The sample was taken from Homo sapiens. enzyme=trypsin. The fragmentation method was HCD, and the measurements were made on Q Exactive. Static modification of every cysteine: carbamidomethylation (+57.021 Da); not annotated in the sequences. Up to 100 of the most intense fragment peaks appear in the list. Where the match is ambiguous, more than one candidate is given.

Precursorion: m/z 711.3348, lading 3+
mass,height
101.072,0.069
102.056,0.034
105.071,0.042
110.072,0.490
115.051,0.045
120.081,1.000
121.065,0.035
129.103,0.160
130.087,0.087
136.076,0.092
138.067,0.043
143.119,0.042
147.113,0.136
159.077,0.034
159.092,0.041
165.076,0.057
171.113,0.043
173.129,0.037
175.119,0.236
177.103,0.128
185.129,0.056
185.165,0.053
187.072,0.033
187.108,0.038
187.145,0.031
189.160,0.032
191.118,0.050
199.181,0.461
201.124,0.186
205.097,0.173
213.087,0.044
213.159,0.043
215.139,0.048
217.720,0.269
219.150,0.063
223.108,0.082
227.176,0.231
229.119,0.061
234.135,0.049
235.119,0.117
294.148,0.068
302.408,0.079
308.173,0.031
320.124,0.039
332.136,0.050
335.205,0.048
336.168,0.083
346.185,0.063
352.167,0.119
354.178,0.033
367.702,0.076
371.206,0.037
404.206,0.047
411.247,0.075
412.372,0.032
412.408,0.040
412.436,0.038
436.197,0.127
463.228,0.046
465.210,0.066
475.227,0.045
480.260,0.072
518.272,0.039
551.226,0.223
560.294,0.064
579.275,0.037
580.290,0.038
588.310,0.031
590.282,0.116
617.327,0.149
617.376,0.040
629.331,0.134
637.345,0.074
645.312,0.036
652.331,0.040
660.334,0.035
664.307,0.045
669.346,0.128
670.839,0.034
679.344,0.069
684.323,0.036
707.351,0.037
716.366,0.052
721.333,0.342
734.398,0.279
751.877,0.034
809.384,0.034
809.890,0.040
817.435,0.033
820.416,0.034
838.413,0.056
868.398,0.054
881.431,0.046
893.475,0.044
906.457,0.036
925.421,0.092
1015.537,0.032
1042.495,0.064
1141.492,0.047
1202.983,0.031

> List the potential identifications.
FGFVDAQK(gg)EDM(ox)PPEHVR (99%)

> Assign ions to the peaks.
* 120.081 = F immonium
* 110.072 = H immonium
* 734.398 = y6
* 175.119 = y1
* 205.097 = b2
* 177.103 = a2
* 352.167 = b3
* 367.702 = y6²⁺
* 411.247 = y3
* 637.345 = y5
* 101.072 = Q immonium
* 463.228 = int(PEHV)
* 881.431 = y7
* 684.323 = y10²⁺
* 102.056 = E immonium
* 817.435 = y7-CH4SO